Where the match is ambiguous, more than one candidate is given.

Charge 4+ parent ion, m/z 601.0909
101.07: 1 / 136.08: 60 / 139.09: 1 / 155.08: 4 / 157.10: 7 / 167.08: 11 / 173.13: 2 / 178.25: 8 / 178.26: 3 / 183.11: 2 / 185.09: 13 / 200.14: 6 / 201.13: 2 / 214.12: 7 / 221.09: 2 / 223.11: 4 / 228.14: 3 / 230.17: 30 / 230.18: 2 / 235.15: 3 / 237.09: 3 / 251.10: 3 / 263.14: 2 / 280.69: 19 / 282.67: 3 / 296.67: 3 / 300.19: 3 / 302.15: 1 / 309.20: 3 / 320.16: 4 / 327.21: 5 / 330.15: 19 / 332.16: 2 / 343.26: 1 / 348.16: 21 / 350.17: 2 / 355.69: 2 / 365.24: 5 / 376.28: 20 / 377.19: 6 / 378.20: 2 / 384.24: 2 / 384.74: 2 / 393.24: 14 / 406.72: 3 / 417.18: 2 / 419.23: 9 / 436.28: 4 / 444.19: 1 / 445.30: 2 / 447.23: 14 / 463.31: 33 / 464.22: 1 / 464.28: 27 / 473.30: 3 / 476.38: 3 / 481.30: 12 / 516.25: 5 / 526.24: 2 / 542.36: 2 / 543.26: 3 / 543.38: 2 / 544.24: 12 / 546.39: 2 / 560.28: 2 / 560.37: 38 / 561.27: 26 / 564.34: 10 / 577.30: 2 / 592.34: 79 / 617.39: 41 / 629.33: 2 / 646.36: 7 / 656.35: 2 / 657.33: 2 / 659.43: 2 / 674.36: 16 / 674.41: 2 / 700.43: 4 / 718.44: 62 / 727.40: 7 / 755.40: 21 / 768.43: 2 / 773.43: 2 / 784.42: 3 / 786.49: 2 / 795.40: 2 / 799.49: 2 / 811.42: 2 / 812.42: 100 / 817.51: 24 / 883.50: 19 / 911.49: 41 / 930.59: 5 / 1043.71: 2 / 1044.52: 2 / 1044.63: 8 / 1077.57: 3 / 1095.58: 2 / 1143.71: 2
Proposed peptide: [TMT6plex]-YAQYGVPSYVNIVTGPSK[TMT6plex] (prob. 99%)
Elemental formula: C106[13C]8H175N23[15N]2O31
Precursor error: +10.4 ppm
Share of listed intensity explained: 88%
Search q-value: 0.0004
Organism: Desulfitobacterium hafniense
Precursor neutral mass: 2400.334 Da
Order not shown by the fragments: P7-S8
Peak identities: 812.42 is b5+; 592.34 is b3+; 718.44 is y5+; 136.08 is imm Y; 617.39 is y4+; 911.49 is b6+; 560.37 is y3+; 463.31 is y2+; 230.17 is tag ion; 464.28 is b2+; 561.27 is int. PSYVN; 817.51 is y6+; 755.40 is b4+; 348.16 is int. PSY; 376.28 is y1+; 280.69 is y3++; 330.15 is int. PSY-H2O; 883.50 is a6+; 674.36 is int. PSYVNI; 447.23 is int. VPSY; 393.24 is b1+; 185.09 is int. PS; 167.08 is int. PS-H2O; 564.34 is a3+; 1044.63 is y8+; 727.40 is a4+; 214.12 is int. VN; 157.10 is int. GV; 200.14 is int. NI-CO; 377.19 is int. YVN; 327.21 is int. VNI; 365.24 is a1+; 930.59 is y7+; 223.11 is int. SY-CO; 700.43 is y5-H2O+; 436.28 is a2+; 155.08 is int. GP; 320.16 is int. YGV; 235.15 is int. YV-CO; 309.20 is y4++; 251.10 is int. SY; 784.42 is a5+; 1077.57 is b8-H2O+; 228.14 is int. NI; 300.19 is y4-H2O++; 221.09 is int. YG; 263.14 is int. YV; 799.49 is y6-H2O+; 445.30 is y2-H2O+; 201.13 is int. VT; 350.17 is int. SYV; 332.16 is int. SYV-H2O; 1095.58 is b8+; 1143.71 is y9+; 183.11 is int. VT-H2O; 542.36 is y3-H2O+; 795.40 is b5-NH3+; 173.13 is int. VT-CO; 464.22 is int. SYVN; 101.07 is imm Q

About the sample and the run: The sample was sourced from Desulfitobacterium hafniense DCB-2. Experimental condition: strain: DCB-2; material: cells; extract: OFF-Gel peptide fraction; fraction: 12. Proteins were cut into peptides with trypsin. Run on Orbitrap Fusion Lumos, fragmented with HCD.